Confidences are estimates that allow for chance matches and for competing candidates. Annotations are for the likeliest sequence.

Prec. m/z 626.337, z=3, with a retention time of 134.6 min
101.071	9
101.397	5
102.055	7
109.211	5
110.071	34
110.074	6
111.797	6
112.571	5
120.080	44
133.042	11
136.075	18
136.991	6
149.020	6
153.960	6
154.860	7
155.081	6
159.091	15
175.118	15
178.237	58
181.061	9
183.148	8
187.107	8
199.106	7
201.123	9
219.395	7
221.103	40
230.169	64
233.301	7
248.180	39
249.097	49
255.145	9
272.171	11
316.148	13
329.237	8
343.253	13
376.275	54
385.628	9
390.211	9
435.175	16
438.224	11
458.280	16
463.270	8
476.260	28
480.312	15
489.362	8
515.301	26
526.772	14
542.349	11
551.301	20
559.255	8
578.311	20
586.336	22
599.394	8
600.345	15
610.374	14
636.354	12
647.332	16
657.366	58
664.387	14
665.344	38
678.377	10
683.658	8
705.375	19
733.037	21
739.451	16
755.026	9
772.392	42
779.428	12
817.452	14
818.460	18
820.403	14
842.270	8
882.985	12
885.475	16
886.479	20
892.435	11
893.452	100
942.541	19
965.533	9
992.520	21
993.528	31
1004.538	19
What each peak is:
101.071 imm. Q
120.080 imm. F
175.118 y1
230.169 whole tag
316.148 internal SLD
390.211 y3
578.311 b4
600.345 y5
647.332 b5-H2O
657.366 y6
665.344 b5
772.392 y7
885.475 y8
893.452 b7
992.520 b8
ID: (+229.16)-GSGFSLDVIDGPISQR
Probability correct: 0.99
Close rivals: -
PTMs: a TMT 6/10/11-plex tag on the N-terminus | Molecular formula: C79[13C]4H134N21[15N]O27 | Theoretical neutral mass: 1875.9893 Da | Matched intensity: 32% | Bonds covered: 9 of 15 | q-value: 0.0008 | Protein match: Signal induced proliferation associated 1 like 1 (SIPA1L1, A0ABI7ZAX3) | Neutral mass: 1875.989 Da

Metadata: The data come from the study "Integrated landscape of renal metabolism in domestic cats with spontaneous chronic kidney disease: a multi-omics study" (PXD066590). Organism: Felis catus. Conditions of this sample: material: kidney cortex. The proteins were cleaved with trypsin. Acquisition was done on Orbitrap Fusion Lumos.